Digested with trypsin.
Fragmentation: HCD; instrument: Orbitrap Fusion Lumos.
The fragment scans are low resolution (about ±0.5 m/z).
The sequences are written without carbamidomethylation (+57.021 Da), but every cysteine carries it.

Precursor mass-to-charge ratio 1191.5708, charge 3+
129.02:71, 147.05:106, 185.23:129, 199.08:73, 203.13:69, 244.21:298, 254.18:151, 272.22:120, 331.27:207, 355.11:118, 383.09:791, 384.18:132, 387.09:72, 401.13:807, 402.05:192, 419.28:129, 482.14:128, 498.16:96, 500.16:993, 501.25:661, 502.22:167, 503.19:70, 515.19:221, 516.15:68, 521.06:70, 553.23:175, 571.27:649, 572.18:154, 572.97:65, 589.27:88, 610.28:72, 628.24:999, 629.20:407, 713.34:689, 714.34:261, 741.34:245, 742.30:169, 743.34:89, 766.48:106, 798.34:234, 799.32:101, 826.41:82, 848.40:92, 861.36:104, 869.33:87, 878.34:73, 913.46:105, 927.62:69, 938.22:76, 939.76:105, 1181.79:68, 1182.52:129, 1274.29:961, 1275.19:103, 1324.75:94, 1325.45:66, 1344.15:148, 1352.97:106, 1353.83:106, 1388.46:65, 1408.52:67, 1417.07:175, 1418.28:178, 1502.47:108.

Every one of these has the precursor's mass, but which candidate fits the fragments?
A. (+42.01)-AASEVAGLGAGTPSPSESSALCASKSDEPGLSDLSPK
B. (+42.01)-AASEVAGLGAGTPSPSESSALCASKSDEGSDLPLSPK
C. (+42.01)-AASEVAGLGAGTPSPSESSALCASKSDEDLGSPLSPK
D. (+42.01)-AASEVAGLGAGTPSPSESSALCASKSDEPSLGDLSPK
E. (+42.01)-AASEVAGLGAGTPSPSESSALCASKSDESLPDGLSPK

E = (+42.01)-AASEVAGLGAGTPSPSESSALCASKSDESLPDGLSPK.

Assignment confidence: almost certain
Labelled peaks: y(1) (147.05), y(2) (244.21), y(3) (331.27), y(5) (501.25), y(7) (713.34), y(8) (826.41), y(9) (913.46), y(18)^2+ (938.22), y(23)^2+ (1181.79), y(27)^2+ (1352.97), y(28)^2+ (1388.46), y(29)^2+ (1417.07), b(3) (272.22), b(4) (401.13), b(5) (500.16), b(6) (571.27), b(7) (628.24), b(8) (741.34), b(9) (798.34), b(10) (869.33), y(1)-H2O (129.02), b(4)-H2O (383.09), b(5)-H2O (482.14), b(6)-H2O (553.23), b(7)-H2O (610.28), b(4)-H2O M+1 (384.18), b(4) M+1 (402.05), y(5) M+1 (502.22), b(6) M+1 (572.18), b(7) M+1 (629.20), y(7) M+1 (714.34), b(9) M+1 (799.32)